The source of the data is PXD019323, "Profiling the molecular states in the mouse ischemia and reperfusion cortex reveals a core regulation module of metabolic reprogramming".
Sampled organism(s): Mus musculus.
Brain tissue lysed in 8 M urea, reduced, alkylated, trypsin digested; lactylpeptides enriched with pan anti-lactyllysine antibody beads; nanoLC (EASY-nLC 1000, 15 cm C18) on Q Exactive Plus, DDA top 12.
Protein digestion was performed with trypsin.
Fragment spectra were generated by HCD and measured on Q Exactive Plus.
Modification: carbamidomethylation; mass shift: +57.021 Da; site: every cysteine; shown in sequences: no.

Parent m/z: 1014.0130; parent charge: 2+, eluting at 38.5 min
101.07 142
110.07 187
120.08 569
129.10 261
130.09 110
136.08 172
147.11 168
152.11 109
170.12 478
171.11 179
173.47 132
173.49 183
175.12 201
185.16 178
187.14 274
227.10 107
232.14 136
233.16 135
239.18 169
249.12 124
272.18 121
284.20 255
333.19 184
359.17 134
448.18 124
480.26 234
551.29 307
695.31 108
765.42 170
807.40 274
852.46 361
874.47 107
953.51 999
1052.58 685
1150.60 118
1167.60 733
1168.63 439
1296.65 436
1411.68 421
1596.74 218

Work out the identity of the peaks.
y8 (953.51); y10 (1167.60); y9 (1052.58); imm F (120.08); y11 (1296.65); y12 (1411.68); y7 (852.46); y5 (551.29); b3 (284.20); y4 (480.26); y14 (1596.74); y1 (175.12); y3 (333.19); b2 (171.11); y6 (765.42); imm Q (101.07); y2 (232.14); internal FT (249.12); internal FGQD (448.18)

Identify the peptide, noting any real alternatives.
IGIFGQDEDVTSK[hydroxyisobutyryl]AFTGR (90%)

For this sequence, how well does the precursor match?
Taking 1014.0076 as the calculated m/z, the error equals +5.3 ppm.

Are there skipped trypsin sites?
It has none.